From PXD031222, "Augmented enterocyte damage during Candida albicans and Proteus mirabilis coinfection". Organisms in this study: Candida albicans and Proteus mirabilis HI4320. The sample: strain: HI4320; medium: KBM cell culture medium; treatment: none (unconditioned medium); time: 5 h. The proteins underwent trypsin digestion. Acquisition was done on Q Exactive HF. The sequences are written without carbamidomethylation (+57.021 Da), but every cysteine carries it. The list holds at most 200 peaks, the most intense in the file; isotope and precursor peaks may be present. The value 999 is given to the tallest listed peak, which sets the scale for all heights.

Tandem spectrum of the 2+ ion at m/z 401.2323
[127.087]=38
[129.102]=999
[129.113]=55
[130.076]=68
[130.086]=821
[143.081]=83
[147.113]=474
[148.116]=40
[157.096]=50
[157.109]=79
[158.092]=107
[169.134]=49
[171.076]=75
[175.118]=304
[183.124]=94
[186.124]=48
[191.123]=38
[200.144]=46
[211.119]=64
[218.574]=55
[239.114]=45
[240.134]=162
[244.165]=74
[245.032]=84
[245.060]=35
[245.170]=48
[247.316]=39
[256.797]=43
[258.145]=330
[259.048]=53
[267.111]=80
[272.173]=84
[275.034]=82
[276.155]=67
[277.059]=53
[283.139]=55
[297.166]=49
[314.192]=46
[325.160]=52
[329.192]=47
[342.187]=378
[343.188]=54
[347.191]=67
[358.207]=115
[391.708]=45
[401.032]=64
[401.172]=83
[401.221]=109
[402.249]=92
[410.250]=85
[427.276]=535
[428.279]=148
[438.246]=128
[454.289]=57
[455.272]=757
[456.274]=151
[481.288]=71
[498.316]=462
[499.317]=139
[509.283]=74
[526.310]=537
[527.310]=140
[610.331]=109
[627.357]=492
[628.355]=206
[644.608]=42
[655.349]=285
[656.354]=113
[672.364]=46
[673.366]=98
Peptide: RANLAEK [good, 90%]
Modifications: none
Elemental formula: C33H60N12O11
Calculated mass: 800.4505 Da
Precursor error: -0.5 ppm
Matched intensity: 71%
Organism: Proteus mirabilis
Precursor neutral mass: 800.450 Da
Residues the ladder does not order: R1-N3
Peak assignments: 129.102 (y1-H2O+) | 130.086 (y1-NH3+) | 455.272 (b4+) | 526.310 (b5+) | 427.276 (a4+) | 627.357 (a6+) | 147.113 (y1+) | 498.316 (a5+) | 342.187 (b3+) | 258.145 (y2-H2O+) | 655.349 (b6+) | 628.355 (a6+ isotope) | 456.274 (b4+ isotope) | 428.279 (a4+ isotope) | 527.310 (b5+ isotope) | 499.317 (a5+ isotope) | 438.246 (b4-NH3+) | 656.354 (b6+ isotope) | 509.283 (b5-NH3+) | 347.191 (y3+) | 276.155 (y2+) | 211.119 (b2-NH3+) | 129.113 (a1+) | 343.188 (b3+ isotope) | 325.160 (b3-NH3+) | 314.192 (a3+) | 148.116 (y1+ isotope)